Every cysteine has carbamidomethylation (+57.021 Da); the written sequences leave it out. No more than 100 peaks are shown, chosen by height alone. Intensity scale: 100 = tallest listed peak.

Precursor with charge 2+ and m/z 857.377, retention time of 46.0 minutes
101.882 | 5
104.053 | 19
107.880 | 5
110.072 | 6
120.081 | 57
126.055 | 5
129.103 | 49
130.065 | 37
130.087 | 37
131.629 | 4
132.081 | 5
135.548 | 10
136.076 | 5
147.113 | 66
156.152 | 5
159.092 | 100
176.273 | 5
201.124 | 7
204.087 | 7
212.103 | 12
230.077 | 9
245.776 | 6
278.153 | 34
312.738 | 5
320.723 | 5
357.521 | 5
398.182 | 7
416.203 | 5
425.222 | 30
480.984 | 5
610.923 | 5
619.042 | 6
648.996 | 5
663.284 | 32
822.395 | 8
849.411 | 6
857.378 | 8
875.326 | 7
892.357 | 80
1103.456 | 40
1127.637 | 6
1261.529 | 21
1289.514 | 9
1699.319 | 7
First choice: NDGNYRGDPNWFMK
ID confidence: high, 90%
Molecular formula: C75H104N22O23S; Explained intensity: 75%; Bond coverage: 6 of 13; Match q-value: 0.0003; Protein: Transgelin (Tagln, P37804); Protein positions: 141-154; Protein's organism: Mus musculus; Order not fixed by the main ion series: N1-D2, G3-D8, P9-N10
Peaks accounted for: 104.053 = M immonium, 120.081 = F immonium, 129.103 = y1-H2O, 130.087 = y1-NH3, 136.076 = Y immonium, 147.113 = y1, 159.092 = W immonium, 212.103 = internal-PN, 230.077 = b2, 278.153 = y2, 398.182 = internal-PNW, 425.222 = y3, 822.395 = y6, 857.378 = parent++, 875.326 = b8-NH3, 892.357 = b8, 1103.456 = b10, 1261.529 = a11, 1289.514 = b11

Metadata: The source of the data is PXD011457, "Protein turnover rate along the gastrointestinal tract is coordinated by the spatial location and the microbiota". Biological source: Mus musculus. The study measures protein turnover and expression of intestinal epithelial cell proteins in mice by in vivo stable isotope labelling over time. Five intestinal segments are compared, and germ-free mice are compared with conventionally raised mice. Sample conditions: fraction: SAX fraction pH 3. Protease for the digest: trypsin. Acquired with HCD fragmentation.